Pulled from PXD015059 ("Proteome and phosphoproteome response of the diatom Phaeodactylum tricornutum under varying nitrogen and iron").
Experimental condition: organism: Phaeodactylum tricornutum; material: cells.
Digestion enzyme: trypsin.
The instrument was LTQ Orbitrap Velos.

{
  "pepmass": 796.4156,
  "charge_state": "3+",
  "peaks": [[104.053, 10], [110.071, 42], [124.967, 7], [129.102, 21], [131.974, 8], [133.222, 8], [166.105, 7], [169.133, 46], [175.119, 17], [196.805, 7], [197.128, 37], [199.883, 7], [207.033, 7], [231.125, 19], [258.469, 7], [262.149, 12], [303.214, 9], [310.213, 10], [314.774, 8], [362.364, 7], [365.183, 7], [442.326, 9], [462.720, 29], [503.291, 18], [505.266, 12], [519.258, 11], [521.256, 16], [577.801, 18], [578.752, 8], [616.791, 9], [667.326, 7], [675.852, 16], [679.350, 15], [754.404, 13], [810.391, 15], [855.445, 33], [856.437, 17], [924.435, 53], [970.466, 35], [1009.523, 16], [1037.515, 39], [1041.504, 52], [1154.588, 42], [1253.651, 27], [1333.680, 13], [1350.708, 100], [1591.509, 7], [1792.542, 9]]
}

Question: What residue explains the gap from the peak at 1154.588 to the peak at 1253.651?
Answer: The gap is 99.063, which matches valine (V), residue mass 99.068.

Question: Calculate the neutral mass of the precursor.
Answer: Applying (m/z − 1.00728) × 3 yields 2386.225 Da.

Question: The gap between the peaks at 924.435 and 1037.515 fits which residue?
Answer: The gap is 113.080, which matches leucine or isoleucine (L/I), residue mass 113.084.

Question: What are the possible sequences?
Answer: KHGGLGEMNIPVLADTNHQISR (firm, 99%)

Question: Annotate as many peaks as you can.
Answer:
m/z 104.05: immonium M
m/z 110.07: immonium H
m/z 169.13: internal PV-CO
m/z 175.12: y1
m/z 197.13: internal PV
m/z 262.15: y2
m/z 310.21: internal IPV
m/z 462.72: b9++
m/z 503.29: y4
m/z 519.26: b10++
m/z 521.26: y9++
m/z 577.80: y10++
m/z 675.85: y12++
m/z 679.35: b7
m/z 754.40: y6
m/z 810.39: b8
m/z 855.45: y7
m/z 924.44: b9
m/z 970.47: y8
m/z 1009.52: a10
m/z 1037.52: b10
m/z 1041.50: y9
m/z 1154.59: y10
m/z 1253.65: y11
m/z 1333.68: y12-NH3
m/z 1350.71: y12

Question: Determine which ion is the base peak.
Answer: The peak at m/z 1350.708 comes from y12, that is, the last 12 residues (PVLADTNHQISR), charge 1+.